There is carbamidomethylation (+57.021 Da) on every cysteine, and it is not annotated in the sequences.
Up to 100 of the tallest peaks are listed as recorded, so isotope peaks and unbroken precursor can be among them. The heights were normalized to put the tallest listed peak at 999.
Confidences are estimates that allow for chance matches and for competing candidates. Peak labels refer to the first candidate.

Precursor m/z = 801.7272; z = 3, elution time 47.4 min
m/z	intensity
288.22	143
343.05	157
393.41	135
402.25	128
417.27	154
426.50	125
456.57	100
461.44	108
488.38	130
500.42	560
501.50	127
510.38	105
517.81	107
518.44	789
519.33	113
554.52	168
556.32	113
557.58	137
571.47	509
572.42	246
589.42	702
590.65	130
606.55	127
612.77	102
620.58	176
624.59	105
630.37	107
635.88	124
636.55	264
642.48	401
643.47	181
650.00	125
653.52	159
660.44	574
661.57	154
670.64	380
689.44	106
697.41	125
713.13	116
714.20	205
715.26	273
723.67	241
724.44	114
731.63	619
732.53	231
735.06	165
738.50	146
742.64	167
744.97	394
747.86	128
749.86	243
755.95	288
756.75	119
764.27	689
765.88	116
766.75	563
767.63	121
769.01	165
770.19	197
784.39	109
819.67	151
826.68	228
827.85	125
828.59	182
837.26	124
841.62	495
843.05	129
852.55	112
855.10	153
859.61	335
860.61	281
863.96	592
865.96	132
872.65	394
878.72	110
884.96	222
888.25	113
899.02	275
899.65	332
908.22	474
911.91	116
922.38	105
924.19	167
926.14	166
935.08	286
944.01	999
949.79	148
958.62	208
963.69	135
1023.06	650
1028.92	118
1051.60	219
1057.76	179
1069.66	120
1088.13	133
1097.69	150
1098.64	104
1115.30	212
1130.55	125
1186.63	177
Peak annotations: 461.44 (y4), 518.44 (y5 +G), 589.42 (y6 +A), 660.44 (y7 +A), 731.63 (y8 +A), 859.61 (y10 +GA), 958.62 (y11 +V), 624.59 (y14^2 +MTG), 288.22 (b2 +TW), 417.27 (b3 +E), 488.38 (b4 +A), 642.48 (b6 +GP), 1069.66 (b10), 837.26 (b17^2), 872.65 (b18^2 +A), 908.22 (b19^2 +A), 1115.30 (b24^2), 723.67 (b14^2 or y16-18^2), 519.33 (y5 isotope), 661.57 (y7 isotope)
Interpretation: TWEAGPGKLESMTGVGAAAAGTGQR
Confidence: very strong, 99%
Cleavages seen: 14 of 24

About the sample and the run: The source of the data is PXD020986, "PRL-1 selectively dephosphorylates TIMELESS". The specimen is from Drosophila melanogaster. Conditions of this sample: strain: S2; material: cells, immunoprecipitated gel band. Peptides were produced with trypsin as the protease. Data were collected with CID fragmentation on LTQ Orbitrap Elite. Fragment tolerance: 0.5 m/z.